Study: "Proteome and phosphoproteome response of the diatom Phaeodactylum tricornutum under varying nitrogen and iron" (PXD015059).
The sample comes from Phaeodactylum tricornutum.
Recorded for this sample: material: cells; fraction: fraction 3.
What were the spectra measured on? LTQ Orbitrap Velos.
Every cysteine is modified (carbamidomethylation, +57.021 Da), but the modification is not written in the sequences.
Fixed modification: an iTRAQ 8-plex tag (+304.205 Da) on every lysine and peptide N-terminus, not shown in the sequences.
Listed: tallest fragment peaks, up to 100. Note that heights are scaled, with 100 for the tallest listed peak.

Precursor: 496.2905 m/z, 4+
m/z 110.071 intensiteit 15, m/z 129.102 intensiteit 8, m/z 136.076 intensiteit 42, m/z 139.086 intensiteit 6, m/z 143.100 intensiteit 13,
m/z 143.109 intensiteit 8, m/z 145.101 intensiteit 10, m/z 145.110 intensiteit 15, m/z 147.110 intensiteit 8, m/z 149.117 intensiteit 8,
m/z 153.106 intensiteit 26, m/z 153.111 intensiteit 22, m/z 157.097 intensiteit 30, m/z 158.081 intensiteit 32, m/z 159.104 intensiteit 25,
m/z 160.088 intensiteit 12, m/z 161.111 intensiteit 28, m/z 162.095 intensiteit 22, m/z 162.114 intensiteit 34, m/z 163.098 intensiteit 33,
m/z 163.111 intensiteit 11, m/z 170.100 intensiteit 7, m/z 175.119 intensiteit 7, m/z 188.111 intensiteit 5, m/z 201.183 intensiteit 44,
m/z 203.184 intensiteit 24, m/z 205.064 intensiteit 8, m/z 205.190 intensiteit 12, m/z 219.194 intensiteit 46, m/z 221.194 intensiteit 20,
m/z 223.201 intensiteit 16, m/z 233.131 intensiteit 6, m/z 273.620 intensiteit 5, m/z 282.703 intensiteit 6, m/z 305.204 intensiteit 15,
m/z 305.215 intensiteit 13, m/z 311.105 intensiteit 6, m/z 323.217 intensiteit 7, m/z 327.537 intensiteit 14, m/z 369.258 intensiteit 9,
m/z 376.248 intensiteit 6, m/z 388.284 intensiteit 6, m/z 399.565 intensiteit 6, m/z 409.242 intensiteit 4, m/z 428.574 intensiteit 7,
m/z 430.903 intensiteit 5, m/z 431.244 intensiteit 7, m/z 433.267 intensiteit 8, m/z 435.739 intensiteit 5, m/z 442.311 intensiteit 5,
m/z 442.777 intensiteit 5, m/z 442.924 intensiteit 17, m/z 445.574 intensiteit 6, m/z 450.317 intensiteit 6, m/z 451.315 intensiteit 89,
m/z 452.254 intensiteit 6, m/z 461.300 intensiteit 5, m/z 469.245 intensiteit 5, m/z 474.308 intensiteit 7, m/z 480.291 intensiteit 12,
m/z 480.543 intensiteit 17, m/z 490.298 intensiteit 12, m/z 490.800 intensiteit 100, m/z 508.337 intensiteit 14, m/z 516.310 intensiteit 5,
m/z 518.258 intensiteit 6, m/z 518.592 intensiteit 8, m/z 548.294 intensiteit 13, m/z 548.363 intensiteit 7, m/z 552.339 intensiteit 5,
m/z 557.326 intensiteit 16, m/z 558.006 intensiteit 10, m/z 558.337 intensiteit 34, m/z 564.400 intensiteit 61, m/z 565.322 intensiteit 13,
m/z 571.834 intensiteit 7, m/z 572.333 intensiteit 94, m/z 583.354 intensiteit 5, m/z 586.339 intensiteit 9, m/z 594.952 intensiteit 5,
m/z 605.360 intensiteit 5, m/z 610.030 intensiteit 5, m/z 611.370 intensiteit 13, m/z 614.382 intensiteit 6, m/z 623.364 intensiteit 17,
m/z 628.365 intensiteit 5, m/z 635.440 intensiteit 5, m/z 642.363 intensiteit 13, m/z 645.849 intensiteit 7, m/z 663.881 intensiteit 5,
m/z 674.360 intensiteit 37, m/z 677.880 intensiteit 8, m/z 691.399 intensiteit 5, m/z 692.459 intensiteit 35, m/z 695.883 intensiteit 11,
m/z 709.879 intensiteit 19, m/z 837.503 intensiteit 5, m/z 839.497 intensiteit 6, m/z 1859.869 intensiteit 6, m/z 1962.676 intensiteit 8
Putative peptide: QDKYM(ox)GALK
Confidence in the match: 99%
Not ruled out: none close
Mods: oxidation on M5 | Molecular formula: C67[13C]21H148N21[15N]3O24S | Precursor error: -5.3 ppm | Intensity explained: 36% | Neutral mass: 1981.133 Da | Order not shown by the fragments: none
Fragment matches: 136.076 (imm Y), 282.703 (y2^2), 305.215 (intact tag), 433.267 (b1), 451.315 (y1), 480.291 (p-64^4), 480.543 (p-64^4 isotope), 490.800 (b3^2), 548.294 (b2), 564.400 (y2), 572.333 (b4^2), 635.440 (y3), 645.849 (b5^2), 674.360 (b6^2), 692.459 (y4), 709.879 (b7^2), 839.497 (y5)